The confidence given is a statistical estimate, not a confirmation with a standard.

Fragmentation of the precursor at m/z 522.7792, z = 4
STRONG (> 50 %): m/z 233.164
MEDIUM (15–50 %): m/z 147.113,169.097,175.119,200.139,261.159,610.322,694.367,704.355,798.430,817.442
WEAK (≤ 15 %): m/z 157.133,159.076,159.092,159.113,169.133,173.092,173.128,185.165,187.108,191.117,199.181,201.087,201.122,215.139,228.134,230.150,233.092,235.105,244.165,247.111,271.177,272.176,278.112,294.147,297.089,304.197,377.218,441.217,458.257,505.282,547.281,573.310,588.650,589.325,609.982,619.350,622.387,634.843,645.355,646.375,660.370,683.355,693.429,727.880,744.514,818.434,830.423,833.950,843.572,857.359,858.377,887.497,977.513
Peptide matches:
1) FIPATGHSLRPLDIEFM(ox)K, moderate, 75%
2) other, very low, 25%
Assignments: 147.113 y1, 294.147 y2, 441.217 y3, 830.423 y14^2, 609.982 y16^3, 261.159 b2, 589.325 b11^2, 230.150 y2-CH4SO, 377.218 y3-CH4SO, 798.430 y14-CH4SO^2, 694.367 b13-H2O^2, 233.164 a2, 610.322 y16^3 iso1

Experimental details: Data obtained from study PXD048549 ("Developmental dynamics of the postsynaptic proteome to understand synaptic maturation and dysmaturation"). Species listed for the study: Callithrix jacchus and Mus musculus. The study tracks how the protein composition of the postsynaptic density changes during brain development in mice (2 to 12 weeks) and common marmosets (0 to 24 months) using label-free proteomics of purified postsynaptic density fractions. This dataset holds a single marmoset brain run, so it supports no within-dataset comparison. Conditions of this sample: health: normal; time: adult; extract: postsynaptic density fraction. Proteins were cut into peptides with trypsin. Acquisition details: instrument Q Exactive HF-X, fragmentation HCD.